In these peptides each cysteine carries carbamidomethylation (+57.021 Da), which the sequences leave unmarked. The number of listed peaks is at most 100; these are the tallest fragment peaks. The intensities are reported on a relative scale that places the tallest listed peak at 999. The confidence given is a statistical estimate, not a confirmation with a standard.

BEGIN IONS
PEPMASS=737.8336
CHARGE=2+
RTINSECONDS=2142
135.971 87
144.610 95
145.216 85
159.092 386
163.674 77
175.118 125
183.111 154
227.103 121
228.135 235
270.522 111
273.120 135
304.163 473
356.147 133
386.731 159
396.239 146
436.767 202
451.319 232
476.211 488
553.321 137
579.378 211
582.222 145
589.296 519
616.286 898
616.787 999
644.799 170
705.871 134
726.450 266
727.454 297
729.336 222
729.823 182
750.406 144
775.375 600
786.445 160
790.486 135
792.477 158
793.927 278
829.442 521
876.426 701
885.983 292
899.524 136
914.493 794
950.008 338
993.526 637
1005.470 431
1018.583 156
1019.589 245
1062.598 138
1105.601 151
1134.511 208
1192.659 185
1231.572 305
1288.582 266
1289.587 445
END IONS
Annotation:
  159.092 imm. W
  175.118 y1
  304.163 y2
  356.147 internal PEE
  476.211 y4
  589.296 y5
  616.286 y10 2+
  616.787 y10 2+ iso1
  644.799 y11 2+
  775.375 y6
  876.426 y7
  1005.470 y8
  1134.511 y9
  1231.572 y10
  1288.582 y11
Proposed peptides:
* WGPEETWLGDER, probability 99%
Mods: none
Formula: C66H91N17O22
Theoretical neutral mass: 1473.6525 Da
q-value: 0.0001
Source protein: Catalase-peroxidase (katG, A0A0D8FQQ1)
Protein positions: 188-199
Taxon: Ferrimicrobium acidiphilum
Measured neutral mass: 1473.653 Da
Specificity: one end was not made by the enzyme
Order taken from the database: G9-D10

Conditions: The sample was taken from Ferrimicrobium acidiphilum DSM 19497. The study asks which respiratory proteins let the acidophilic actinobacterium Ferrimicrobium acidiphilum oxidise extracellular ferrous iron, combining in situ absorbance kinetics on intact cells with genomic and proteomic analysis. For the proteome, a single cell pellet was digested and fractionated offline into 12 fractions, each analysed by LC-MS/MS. Enzyme: trypsin. Fragmentation by HCD; spectra measured on Orbitrap Fusion.